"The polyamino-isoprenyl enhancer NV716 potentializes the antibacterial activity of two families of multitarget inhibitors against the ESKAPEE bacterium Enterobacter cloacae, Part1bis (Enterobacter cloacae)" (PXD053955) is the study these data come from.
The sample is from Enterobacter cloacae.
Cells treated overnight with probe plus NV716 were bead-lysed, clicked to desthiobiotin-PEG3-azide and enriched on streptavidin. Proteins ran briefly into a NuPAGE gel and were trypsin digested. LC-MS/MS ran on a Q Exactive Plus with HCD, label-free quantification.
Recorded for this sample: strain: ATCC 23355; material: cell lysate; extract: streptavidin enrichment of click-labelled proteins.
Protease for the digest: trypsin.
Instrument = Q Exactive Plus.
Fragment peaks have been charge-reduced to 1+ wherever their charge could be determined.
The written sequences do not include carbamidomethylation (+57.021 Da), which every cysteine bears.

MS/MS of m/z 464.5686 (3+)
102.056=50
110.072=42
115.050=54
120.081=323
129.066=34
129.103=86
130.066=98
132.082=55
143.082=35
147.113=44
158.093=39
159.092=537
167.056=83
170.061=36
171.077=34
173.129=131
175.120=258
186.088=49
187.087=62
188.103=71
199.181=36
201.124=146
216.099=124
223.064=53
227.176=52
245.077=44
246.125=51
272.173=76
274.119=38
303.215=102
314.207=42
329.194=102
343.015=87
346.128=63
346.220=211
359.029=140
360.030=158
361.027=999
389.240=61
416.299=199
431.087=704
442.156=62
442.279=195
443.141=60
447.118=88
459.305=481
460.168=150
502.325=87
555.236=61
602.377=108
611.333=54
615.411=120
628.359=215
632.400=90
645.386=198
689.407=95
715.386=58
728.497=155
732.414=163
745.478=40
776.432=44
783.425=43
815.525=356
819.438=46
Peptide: NTEDLSSWLK[Carbamyl]R
Confidence: very likely
Other candidates: nothing close
Modified residues: carbamylation on K10
Chemical formula: C59H94N18O21
Explained intensity: 35%
Cleavages seen: 7 of 10
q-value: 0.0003
Taxon: Enterobacter cloacae
Observed mass: 1390.684 Da
Residues the ladder does not order: N1-T2, E3-D4, L5-S6
Annotation:
102.056	immonium E
158.093	y1-NH3
159.092	immonium W
175.120	y1
188.103	a2
216.099	b2
329.194	y2-NH3
346.128	internal-TED
346.220	y2
442.156	b4-H2O
442.279	y3-NH3
443.141	b4-NH3
459.305	y3
460.168	b4
628.359	y4-NH3
645.386	y4
715.386	y5-NH3
732.414	y5